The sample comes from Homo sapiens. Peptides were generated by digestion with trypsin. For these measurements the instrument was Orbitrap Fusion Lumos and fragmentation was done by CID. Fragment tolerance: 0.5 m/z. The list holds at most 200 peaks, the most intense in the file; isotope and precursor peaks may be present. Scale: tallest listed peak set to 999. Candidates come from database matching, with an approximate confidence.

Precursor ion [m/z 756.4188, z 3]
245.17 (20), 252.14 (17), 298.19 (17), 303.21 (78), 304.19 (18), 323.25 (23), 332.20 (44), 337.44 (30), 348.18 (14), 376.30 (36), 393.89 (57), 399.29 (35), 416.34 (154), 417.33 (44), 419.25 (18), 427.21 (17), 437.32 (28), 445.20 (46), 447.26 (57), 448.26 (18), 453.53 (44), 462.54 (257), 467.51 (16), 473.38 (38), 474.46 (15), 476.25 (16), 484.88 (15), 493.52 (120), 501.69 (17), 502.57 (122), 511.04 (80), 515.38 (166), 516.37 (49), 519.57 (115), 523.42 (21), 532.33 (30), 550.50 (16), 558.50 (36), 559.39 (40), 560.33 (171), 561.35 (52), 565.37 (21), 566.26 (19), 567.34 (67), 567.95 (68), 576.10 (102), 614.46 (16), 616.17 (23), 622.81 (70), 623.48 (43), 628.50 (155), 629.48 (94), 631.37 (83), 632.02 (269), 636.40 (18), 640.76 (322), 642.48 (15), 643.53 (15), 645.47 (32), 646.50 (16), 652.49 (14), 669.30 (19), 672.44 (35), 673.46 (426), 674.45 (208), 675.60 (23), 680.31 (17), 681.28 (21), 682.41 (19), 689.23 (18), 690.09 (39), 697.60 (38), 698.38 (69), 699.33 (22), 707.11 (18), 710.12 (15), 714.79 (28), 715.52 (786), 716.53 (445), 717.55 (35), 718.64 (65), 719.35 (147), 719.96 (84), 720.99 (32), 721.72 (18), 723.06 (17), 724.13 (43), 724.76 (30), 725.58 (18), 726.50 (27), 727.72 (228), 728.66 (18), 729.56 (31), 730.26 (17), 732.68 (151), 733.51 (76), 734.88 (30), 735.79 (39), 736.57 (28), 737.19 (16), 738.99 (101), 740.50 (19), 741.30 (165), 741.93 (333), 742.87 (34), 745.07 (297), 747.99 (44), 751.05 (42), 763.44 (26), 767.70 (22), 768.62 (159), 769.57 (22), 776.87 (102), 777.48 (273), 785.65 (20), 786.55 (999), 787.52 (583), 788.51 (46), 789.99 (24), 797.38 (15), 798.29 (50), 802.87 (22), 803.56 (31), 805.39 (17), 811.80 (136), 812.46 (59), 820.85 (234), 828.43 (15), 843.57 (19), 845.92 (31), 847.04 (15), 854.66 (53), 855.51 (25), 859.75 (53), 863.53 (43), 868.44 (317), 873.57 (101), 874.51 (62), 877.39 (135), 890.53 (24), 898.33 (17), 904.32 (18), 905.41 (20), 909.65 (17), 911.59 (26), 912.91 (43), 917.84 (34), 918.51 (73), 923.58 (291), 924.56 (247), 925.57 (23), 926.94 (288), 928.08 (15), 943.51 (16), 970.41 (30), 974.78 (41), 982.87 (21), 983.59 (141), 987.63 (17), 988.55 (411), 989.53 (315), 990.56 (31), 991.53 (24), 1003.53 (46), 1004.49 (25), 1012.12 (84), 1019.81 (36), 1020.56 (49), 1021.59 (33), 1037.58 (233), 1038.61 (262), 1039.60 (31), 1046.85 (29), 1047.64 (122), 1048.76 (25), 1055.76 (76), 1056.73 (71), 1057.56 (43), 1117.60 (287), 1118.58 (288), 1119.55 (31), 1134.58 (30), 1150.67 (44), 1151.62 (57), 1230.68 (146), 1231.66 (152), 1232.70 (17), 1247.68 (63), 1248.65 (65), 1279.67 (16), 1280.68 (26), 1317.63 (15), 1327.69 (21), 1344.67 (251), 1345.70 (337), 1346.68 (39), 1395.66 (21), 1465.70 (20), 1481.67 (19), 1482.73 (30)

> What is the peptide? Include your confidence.
(tmt)-GC(cam)LILSDELNHASLVLGAR [confident, 99%]

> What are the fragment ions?
y3 = 303.21, y4-NH3 = 399.29, y4 = 416.34, y4 iso1 = 417.33, b2 = 447.26, b2 iso1 = 448.26, y9 2+ = 462.54, y5 = 515.38, y5 iso1 = 516.37, y10 2+ = 519.57, b3 = 560.33, b3 iso1 = 561.35, y11 2+ = 576.10, y6 = 628.50, y12-H2O 2+ = 631.37, y12 2+ = 640.76, b4 = 673.46, b4 iso1 = 674.45, y7 = 715.52, y7 iso1 = 716.53, y14 2+ or b11 2+ = 741.30, b12 2+ = 776.87, y8 or b5 = 786.55, b13 2+ = 820.85, b14-NH3 2+ or b14-H2O 2+ = 868.44, b6 = 873.57, b6 iso1 = 874.51, b14 2+ = 877.39, y9 = 923.58, b15 2+ = 926.94, b7 = 988.55, b7 iso1 = 989.53, y10 = 1037.58, b8 = 1117.60, y11 = 1150.67, b9 = 1230.68, b10 = 1344.67

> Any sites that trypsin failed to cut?
Zero missed sites.

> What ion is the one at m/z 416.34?
Peak at m/z 416.34, assigned y4: the last 4 residues (LGAR), charge 1+.

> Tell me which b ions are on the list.
b2, b3, b4, b6, b7, b8, b9, b10, b12, b13, b14 and b15.

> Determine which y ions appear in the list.
y3, y4, y5, y6, y7, y9, y10, y11 and y12.